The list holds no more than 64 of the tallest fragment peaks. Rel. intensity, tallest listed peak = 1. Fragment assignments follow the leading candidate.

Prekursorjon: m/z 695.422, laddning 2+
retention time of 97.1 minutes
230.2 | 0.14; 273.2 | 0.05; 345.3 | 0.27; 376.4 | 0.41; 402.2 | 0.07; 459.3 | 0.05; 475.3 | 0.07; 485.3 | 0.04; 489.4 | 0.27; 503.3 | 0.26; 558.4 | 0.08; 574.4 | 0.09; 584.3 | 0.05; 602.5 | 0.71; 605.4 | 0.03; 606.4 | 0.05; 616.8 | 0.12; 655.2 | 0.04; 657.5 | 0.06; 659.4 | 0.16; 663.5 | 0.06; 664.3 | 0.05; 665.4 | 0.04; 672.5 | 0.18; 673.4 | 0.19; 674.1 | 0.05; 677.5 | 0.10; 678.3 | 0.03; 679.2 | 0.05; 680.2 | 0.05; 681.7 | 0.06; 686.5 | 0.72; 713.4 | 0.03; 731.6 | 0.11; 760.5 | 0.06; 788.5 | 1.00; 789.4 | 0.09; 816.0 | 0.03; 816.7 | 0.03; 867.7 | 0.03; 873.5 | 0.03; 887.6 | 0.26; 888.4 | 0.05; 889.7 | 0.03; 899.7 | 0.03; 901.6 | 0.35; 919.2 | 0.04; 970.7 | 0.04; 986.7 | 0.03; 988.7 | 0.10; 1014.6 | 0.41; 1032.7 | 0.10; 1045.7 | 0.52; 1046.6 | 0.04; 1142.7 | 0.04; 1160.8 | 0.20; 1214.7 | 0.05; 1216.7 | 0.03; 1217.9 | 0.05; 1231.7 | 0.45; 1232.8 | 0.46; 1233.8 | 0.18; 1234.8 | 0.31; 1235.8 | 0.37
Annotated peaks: 376.4 [y1], 489.4 [y2], 731.6 [y4], 788.5 [y5], 887.6 [y6], 988.7 [y7], 1045.7 [y8], 345.3 [b1], 402.2 [b2], 503.3 [b3], 659.4 [b5], 901.6 [b7], 1014.6 [b8], 713.4 [y4-18], 970.7 [y7-18], 485.3 [b3-18], 584.3 [b4-18], 475.3 [a3], 574.4 [a4], 760.5 [a6], 873.5 [a7], 986.7 [a8], 602.5 [y3 or b4], 686.5 [parent-18(2+)], 789.4 [y5 M+1], 888.4 [y6 M+1], 1046.6 [y8 M+1]
Interpretation: [+229.1629]-DGTVGELLK[+229.1629]
Confidence: firm, 99%
Modifications: a TMT 6/10/11-plex tag on the N-terminus and a TMT 6/10/11-plex tag on K9
Formula: C56[13C]8H110N12[15N]2O19
Calculated mass: 1388.8281 Da
Intensity explained: 62%
Bonds covered: 7 of 8
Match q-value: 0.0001
Protein: DNA replication ATP-dependent helicase/nuclease DNA2 (DNA2, P51530)
Protein positions: 987-995
Order not shown by the fragments: E6-L7

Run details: Sample species: Homo sapiens. Recorded for this sample: run type: fraction series; strain: Jurkat; material: cells; health: T-cell acute lymphoblastic leukemia cell line; time: 4 hours; tmt channels: vehicle (DMSO) x3, ALV1 1 µM, ALV2 1 µM; fraction: 14. Proteolysis: trypsin. Instrument: Orbitrap Fusion Lumos; fragmentation: CID. Expect fragment mass errors of up to 0.5 m/z.